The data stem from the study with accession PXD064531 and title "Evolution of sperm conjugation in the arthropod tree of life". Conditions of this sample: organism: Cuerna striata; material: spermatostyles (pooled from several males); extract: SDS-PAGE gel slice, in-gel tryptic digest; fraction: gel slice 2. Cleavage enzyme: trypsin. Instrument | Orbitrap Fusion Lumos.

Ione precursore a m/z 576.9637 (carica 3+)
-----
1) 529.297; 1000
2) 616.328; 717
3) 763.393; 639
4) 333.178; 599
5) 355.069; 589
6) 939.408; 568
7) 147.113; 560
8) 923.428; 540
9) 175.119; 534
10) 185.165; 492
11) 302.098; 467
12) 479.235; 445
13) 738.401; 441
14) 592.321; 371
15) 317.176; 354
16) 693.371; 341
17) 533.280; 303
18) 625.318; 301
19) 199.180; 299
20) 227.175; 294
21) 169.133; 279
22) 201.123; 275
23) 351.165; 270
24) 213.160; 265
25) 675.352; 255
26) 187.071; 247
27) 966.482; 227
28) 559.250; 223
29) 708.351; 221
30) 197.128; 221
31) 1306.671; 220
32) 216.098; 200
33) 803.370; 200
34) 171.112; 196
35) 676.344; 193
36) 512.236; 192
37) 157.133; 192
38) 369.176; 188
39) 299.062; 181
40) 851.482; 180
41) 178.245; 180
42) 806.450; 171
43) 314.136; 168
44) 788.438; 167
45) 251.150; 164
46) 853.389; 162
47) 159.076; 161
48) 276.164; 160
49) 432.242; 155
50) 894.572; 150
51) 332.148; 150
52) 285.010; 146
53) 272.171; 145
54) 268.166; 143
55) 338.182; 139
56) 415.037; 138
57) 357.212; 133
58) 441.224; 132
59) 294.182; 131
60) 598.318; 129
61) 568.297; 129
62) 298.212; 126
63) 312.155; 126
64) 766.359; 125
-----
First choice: NNLHITLC[+57.0215]FSPVGEK
How sure: 99%
Modified residues: carbamidomethylation on C8
Formula: C76H121N21O23S
Share of listed intensity explained: 37%
Bond coverage: 10 of 14
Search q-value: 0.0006
Residues whose order the peaks leave open: N1-H4, G13-E14
Assigned peaks: y1 = 147.113; y3 = 333.178; y4 = 432.242; y5 = 529.297; y6 = 616.328; y7 = 763.393; y8 = 923.428; b4 = 479.235; b5 = 592.321; b6 = 693.371; b7 = 806.450; b8 = 966.482; y6-H2O = 598.318; b6-H2O = 675.352; b6-NH3 = 676.344; b6-H2O²⁺ = 338.182; b7-H2O = 788.438